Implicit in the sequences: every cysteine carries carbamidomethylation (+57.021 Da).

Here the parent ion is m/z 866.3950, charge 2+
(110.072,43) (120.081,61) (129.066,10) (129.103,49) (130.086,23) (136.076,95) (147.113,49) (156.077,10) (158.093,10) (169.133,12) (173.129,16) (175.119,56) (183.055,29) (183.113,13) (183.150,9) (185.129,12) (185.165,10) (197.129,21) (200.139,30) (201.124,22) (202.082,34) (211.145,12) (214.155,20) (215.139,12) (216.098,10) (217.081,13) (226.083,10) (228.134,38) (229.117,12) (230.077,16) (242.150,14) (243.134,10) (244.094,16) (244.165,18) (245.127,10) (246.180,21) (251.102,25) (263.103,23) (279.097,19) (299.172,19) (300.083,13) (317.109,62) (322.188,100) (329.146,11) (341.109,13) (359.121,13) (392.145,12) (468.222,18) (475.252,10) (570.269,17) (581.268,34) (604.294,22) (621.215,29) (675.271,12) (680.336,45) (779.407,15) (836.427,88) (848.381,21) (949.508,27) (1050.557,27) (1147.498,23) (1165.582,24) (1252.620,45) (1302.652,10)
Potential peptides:
1. SNDYSDTLGVVGSDFR [secure]
Chemical formula: C73H110N20O29
Calculated monoisotopic mass: 1730.7748 Da
Matched intensity: 53%
Bond coverage: 12 of 15
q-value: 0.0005
Ions assigned:
mz,ion
322.19,y2
136.08,imm. Y
836.43,y8
317.11,b3
120.08,imm. F
175.12,y1
680.34,y6
1252.62,y12
202.08,b2
581.27,y5
1050.56,y10
949.51,y9
251.10,internal YS
1165.58,y11
263.10,internal DF
197.13,internal TL-18
279.10,internal DY
230.08,internal ND
779.41,y7
217.08,internal DT
300.08,b3-17
215.14,internal TL
158.09,y1-17

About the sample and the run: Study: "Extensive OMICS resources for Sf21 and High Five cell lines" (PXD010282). The study's record names Spodoptera frugiperda and Trichoplusia ni. The digesting enzyme was trypsin. Fragment peaks have been charge-reduced to 1+ wherever their charge could be determined.